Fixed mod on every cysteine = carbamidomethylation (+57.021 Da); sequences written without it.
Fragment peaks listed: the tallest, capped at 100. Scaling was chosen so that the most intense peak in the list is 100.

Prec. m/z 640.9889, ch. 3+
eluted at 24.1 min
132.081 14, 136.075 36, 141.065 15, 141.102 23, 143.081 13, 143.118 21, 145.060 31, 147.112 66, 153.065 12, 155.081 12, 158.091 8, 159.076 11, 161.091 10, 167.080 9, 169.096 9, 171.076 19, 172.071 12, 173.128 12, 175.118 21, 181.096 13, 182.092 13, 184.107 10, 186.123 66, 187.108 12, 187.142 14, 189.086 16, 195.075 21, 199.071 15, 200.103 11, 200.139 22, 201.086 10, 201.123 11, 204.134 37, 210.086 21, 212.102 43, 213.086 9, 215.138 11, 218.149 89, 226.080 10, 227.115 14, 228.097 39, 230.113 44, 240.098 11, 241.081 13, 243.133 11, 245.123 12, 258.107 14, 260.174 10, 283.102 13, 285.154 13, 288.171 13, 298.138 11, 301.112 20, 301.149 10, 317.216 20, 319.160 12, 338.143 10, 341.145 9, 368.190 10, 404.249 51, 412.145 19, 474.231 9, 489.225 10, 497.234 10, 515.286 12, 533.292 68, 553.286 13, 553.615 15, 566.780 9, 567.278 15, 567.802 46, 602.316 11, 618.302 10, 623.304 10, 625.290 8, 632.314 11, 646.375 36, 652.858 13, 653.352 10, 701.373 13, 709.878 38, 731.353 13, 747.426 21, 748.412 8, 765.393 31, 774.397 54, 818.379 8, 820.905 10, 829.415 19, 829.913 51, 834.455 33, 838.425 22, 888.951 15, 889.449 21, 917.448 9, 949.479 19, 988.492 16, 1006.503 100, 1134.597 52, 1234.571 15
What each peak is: 147.112 (y1 +K), 218.149 (y2 +A), 317.216 (y3 +V), 404.249 (y4 +S), 533.292 (y5 +E), 646.375 (y6 +I), 747.426 (y7 +T), 834.455 (y8 +S), 949.479 (y9 +D), 1006.503 (y10 +G), 1134.597 (y11 +K), 567.802 (y11 2+), 652.858 (y13 2+ +GI), 709.878 (y14 2+ +N), 774.397 (y15 2+ +E), 838.425 (y16 2+ +Q), 888.951 (y17 2+ +T), 145.060 (b2 +GS), 200.139 (y2-H2O), 201.123 (y2-NH3), 515.286 (y5-H2O), 988.492 (y10-H2O), 765.393 (y15-H2O 2+), 829.415 (y16-H2O 2+), 829.913 (y16-NH3 2+), 228.097 (b3-H2O), 161.091 (ST-CO internal), 169.096 (SV-H2O internal), 171.076 (ST-H2O internal), 172.071 (NG internal), 186.123 (KG internal), 187.108 (SV internal), 187.142 (TI-CO internal), 189.086 (ST internal), 212.102 (TQ-H2O internal), 215.138 (TI internal), 230.113 (TQ internal), 240.098 (QE-H2O internal), 243.133 (IE internal), 258.107 (QE internal), 283.102 (ENG-H2O internal), 285.154 (NGI internal), 301.112 (ENG internal), 301.149 (KGD internal), 889.449 (y17 2+ 13C)
Match: GSTQENGIKGDSTIESVAK (confidence 99%)
Modifications: none | Theoretical neutral mass: 1919.9436 Da | Error: +0.7 ppm | Source protein: acetyl-CoA C-acyltransferase (PTTT1_LOCUS8188, A0A8J9SFU2) | Residues: 255-273 | Species: Phaeodactylum tricornutum

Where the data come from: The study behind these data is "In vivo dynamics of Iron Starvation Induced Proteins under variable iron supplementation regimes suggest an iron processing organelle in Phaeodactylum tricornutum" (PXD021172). Material from Phaeodactylum tricornutum was analysed. The sample: material: cells. Digestion: trypsin. For these measurements the instrument was Q Exactive Plus.